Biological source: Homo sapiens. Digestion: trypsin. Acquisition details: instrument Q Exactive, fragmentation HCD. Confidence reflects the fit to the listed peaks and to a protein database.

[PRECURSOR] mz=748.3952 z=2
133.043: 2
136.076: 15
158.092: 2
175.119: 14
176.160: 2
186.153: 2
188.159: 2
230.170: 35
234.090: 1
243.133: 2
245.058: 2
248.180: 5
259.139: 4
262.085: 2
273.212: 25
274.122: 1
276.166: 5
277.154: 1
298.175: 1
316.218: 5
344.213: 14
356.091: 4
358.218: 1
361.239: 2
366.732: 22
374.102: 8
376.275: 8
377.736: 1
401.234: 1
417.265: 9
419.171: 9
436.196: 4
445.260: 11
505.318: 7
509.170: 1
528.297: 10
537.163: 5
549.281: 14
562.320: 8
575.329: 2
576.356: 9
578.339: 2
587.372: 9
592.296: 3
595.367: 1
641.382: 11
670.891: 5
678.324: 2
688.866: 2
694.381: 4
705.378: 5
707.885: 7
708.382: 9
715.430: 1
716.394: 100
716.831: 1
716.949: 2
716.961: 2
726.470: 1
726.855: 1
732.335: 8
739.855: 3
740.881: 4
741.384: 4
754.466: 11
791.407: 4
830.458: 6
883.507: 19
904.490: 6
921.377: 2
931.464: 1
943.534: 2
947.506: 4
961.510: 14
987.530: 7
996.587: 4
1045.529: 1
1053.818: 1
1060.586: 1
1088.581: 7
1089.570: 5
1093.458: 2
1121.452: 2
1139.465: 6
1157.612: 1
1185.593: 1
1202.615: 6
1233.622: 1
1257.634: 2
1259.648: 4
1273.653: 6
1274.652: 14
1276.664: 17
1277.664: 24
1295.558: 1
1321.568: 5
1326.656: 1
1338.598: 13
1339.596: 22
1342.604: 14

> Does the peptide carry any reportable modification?
Affirmative: a TMT 6/10/11-plex tag on the N-terminus, oxidation on M3 and carbamidomethylation on C8.

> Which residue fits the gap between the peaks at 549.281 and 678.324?
It works out to 129.043, which fits glutamate (E) (residue mass 129.043).

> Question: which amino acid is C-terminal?
Arginine, written R.

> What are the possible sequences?
- (+229.16)-NTM(+15.99)ILEIC(+57.02)TR (99%)

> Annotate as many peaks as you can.
imm(C(cam)): 133.04
y1-NH3: 158.09
y1: 175.12
intact tag: 230.17
y2-NH3: 259.14
y2: 276.17
a1: 316.22
b1: 344.21
a2: 417.27
y3-NH3: 419.17
y3: 436.20
b2: 445.26
b3-CH4SO: 528.30
y4: 549.28
b3: 592.30
b4-CH4SO: 641.38
y5: 678.32
b4: 705.38
parent-CH4SO++: 716.39
b5-CH4SO: 754.47
y6: 791.41
b6-CH4SO: 883.51
y7: 904.49
b6: 947.51
y8-CH4SO: 987.53
b7-CH4SO: 996.59
b7: 1060.59
y9-CH4SO: 1088.58
b8-H2O: 1202.62

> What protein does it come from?
Complement C3 (C3, P01024), residues 1382 to 1391.

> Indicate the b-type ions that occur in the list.
b1, b2, b3, b4, b6 and b7.

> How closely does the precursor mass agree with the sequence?
The computed m/z is 748.3941; the error is therefore +1.4 ppm.

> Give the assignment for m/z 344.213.
Assignment for m/z 344.213: b1, i.e. the first residue (N), charge 1+.